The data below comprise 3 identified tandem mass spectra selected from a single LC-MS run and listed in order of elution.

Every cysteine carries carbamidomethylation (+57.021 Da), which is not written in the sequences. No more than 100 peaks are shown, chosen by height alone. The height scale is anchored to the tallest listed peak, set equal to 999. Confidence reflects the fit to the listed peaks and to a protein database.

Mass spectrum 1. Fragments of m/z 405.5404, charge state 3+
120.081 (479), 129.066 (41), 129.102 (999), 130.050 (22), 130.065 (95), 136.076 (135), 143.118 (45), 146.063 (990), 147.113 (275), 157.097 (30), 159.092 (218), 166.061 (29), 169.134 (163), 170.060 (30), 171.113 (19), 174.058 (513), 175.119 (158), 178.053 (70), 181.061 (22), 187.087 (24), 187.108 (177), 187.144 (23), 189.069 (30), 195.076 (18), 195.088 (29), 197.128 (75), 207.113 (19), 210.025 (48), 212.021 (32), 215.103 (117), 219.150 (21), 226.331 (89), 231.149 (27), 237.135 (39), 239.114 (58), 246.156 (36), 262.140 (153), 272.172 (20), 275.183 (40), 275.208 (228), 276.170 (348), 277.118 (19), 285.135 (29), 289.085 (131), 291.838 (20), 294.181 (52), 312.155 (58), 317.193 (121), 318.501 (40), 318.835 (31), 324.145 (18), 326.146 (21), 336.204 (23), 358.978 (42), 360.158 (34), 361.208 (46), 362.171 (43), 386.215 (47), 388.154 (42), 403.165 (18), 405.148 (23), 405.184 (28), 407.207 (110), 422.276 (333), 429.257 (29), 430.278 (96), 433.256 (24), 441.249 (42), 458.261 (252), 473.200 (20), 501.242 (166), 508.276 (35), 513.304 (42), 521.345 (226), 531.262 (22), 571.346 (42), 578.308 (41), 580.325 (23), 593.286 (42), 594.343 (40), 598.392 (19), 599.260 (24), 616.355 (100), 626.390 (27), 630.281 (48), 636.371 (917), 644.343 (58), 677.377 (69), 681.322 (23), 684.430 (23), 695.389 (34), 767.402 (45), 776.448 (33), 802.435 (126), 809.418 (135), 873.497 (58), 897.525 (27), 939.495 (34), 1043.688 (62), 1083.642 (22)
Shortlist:
#1 SSTHWWLAAR (90%)
Fragment ions: 159.092 -> immonium W; 175.119 -> y1; 246.156 -> y2; 317.193 -> y3; 430.278 -> y4; 599.260 -> b5; 616.355 -> y5; 802.435 -> y6; 939.495 -> y7
Probable second peptide in the scan: MGVDKIIPVDK (3+), giving 147.113 -> y1; 189.069 -> b2; 262.140 -> y2; 361.208 -> y3; 403.165 -> b4; 458.261 -> y4; 531.262 -> b5; 571.346 -> y5; 644.343 -> b6; 684.430 -> y6; 1083.642 -> y10

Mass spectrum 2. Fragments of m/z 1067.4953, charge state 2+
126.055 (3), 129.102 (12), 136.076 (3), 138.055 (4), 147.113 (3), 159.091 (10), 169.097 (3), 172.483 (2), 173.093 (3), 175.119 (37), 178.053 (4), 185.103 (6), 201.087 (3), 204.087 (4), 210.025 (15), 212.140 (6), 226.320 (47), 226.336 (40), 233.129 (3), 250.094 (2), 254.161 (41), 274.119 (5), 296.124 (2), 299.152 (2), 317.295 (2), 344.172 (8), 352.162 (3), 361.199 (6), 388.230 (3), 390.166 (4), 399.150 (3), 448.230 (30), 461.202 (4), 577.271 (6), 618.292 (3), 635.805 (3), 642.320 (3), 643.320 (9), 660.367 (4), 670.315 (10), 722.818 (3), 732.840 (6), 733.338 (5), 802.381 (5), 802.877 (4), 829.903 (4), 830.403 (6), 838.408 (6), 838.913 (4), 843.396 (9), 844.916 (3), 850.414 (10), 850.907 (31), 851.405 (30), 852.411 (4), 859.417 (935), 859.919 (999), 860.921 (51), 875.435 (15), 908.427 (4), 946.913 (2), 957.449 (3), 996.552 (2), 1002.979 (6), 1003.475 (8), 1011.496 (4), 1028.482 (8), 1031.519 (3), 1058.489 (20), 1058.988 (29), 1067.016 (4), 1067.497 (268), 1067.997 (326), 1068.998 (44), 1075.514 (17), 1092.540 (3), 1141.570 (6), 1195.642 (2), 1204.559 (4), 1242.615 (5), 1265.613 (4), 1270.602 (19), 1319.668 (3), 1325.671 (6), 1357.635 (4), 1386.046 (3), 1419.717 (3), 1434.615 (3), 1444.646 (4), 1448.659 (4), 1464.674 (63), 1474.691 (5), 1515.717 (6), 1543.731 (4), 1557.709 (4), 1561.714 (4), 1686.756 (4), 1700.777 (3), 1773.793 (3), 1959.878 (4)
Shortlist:
#1 EATDPRPYEAENAIESWR (90%)
Fragment ions: 136.076 -> immonium Y; 159.091 -> immonium W; 173.093 -> a2; 175.119 -> y1; 201.087 -> b2; 254.161 -> internal-PR; 274.119 -> internal-SW; 344.172 -> y2-NH3; 361.199 -> y2; 390.166 -> internal-PYE; 399.150 -> b4-H2O; 448.230 -> y3; 461.202 -> internal-PYEA; 577.271 -> y4; 642.320 -> a6; 643.320 -> internal-PRPYE; 670.315 -> b6; 722.818 -> b13++; 732.840 -> y12++; 733.338 -> y12++ iso1; 802.381 -> y13-NH3++; 802.877 -> y13-NH3++ iso1; 850.414 -> y14-H2O++; 850.907 -> y14-NH3++; 851.405 -> y14-NH3++ iso1; 859.417 -> y14++; 859.919 -> y14++ iso1; 875.435 -> y7; 1002.979 -> y17++; 1003.475 -> y17++ iso1; 1058.489 -> precursor-H2O++; 1058.988 -> precursor-NH3++; 1067.497 -> precursor++; 1067.997 -> precursor++ iso1; 1075.514 -> y9; 1204.559 -> y10; 1444.646 -> b13; 1464.674 -> y12; 1557.709 -> b14; 1686.756 -> b15; 1773.793 -> b16; 1959.878 -> b17

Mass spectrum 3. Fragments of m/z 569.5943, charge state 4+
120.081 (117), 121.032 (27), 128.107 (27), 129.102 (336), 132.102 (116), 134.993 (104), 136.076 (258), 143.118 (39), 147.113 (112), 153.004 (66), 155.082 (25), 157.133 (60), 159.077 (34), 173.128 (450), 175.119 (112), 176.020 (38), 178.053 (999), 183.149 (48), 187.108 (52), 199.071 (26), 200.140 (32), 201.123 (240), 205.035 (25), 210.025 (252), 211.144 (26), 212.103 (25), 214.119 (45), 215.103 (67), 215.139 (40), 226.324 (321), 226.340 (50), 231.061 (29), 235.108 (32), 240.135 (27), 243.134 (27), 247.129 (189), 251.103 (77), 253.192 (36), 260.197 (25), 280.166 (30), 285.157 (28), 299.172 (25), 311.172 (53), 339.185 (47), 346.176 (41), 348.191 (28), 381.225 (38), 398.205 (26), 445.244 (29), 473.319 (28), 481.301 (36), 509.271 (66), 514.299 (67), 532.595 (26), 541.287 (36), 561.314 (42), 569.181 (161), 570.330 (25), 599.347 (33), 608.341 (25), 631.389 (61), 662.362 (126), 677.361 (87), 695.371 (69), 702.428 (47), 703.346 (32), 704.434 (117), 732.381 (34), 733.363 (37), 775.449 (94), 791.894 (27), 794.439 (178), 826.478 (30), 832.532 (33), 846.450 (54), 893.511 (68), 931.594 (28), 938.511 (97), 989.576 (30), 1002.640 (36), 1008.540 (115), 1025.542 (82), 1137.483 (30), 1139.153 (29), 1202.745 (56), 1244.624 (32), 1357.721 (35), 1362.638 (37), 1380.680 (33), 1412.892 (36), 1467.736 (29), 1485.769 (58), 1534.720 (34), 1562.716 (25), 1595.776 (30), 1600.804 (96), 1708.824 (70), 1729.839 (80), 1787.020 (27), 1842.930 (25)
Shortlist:
#1 QNLVTHGLPLSLAVKPYLALK (90%)
Fragment ions: 129.102 -> y1-H2O; 136.076 -> immonium Y; 147.113 -> y1; 260.197 -> y2; 704.434 -> y6; 732.381 -> b7-H2O; 733.363 -> b7-NH3; 826.478 -> b16-NH3++; 832.532 -> y7; 846.450 -> b8-NH3; 931.594 -> y8; 1002.640 -> y9; 1202.745 -> y11; 1412.892 -> y13

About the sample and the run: The sample originates from Rattus norvegicus. Sample details: strain: Brown Norway; material: visual cortex. The peptides result from digestion with trypsin. Measurements were performed with Orbitrap Exploris 480 as the instrument.